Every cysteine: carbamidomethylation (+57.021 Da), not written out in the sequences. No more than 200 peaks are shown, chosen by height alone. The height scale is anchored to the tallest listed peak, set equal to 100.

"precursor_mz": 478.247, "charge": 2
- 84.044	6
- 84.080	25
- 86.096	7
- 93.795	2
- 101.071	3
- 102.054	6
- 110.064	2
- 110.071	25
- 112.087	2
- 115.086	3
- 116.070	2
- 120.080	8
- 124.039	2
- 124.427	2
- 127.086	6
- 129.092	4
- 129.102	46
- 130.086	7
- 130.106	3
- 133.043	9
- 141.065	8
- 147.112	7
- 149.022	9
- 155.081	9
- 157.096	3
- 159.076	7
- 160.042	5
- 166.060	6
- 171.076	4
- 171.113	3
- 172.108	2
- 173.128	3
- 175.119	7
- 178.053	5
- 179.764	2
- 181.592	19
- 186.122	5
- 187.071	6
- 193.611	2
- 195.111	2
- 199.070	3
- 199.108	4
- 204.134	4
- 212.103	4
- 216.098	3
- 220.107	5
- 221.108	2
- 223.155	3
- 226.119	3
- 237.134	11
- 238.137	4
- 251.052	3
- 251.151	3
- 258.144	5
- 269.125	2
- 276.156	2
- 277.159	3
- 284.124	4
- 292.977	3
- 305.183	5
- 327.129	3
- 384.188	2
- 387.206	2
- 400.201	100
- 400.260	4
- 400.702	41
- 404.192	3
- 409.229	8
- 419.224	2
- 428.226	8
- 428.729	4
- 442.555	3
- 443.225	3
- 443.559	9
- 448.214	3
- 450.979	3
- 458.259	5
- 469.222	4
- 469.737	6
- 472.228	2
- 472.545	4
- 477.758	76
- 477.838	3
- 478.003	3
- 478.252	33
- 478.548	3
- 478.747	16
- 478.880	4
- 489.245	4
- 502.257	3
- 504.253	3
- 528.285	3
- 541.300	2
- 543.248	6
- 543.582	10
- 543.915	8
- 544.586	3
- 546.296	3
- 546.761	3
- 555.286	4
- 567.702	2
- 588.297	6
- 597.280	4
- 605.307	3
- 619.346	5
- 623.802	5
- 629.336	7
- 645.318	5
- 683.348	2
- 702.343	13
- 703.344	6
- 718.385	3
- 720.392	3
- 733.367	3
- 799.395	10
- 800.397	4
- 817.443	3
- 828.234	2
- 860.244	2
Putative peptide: GVPGGPGETGK (99%)
Modifications: none | Formula: C40H66N12O15 | Explained intensity: 38% | Bond coverage: 7 of 10 | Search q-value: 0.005 | Organism: Homo sapiens | Measured neutral mass: 954.479 Da | Order taken from the database: G1-V2, P6-E8
Peak annotations: 84.044 (Imm-E-H2O); 84.080 (Imm-K-NH3); 102.054 (Imm-E); 129.102 (a2); 130.086 (y1-NH3); 130.106 (a2 isotope); 147.112 (y1); 157.096 (b2); 186.122 (y2-H2O); 204.134 (y2); 212.103 (PGG internal); 269.125 (GGPG internal); 284.124 (PGE internal); 305.183 (y3); 400.201 (y9(2+)); 400.702 (y9(2+) isotope); 469.737 (precursor-NH3(2+)); 504.253 (b7-H2O); 588.297 (y6); 645.318 (y7); 702.343 (y8); 703.344 (y8 isotope); 799.395 (y9); 800.397 (y9 isotope)

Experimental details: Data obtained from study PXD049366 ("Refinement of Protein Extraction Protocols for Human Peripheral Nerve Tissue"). Organism(s): Homo sapiens. Sample details: material: sural nerve tissue, fresh frozen; extract: RIPA buffer then 8 M urea, Bullet Blender; dose: 600 µg tissue. Protein digestion was performed with trypsin. Fragment spectra were generated by HCD and measured on Orbitrap Eclipse.